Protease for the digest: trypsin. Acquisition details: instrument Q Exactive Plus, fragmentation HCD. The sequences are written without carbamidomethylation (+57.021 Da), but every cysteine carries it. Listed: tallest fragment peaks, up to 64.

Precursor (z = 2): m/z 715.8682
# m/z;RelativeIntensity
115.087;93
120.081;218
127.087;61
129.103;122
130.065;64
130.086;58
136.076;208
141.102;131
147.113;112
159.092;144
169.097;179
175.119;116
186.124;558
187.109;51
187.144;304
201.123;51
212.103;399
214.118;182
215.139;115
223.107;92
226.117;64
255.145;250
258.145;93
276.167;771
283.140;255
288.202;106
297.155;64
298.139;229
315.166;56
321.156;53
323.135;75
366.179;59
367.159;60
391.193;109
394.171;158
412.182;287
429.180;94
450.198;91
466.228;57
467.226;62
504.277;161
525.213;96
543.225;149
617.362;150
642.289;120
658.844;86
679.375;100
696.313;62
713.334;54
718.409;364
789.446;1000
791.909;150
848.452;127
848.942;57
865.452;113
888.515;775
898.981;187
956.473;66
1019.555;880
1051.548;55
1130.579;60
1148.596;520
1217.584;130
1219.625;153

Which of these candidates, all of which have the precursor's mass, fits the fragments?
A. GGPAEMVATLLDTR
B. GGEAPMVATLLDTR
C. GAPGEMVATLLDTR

(A)

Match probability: 99%
Assigned peaks: 141.102 [internal PA-CO] | 169.097 [internal PA] | 175.119 [y1] | 187.144 [internal TL-CO] | 212.103 [b3] | 215.139 [internal TL] | 226.117 [internal GPA] | 255.145 [a4] | 276.167 [y2] | 283.140 [b4] | 298.139 [internal PAE] | 391.193 [y3] | 394.171 [b5-H2O] | 412.182 [b5] | 429.180 [internal PAEM] | 504.277 [y4] | 525.213 [b6-H2O] | 543.225 [b6] | 617.362 [y5] | 642.289 [b7] | 658.844 [y12++] | 713.334 [b8] | 718.409 [y6] | 789.446 [y7] | 888.515 [y8] | 1019.555 [y9] | 1130.579 [y10-H2O] | 1148.596 [y10] | 1219.625 [y11]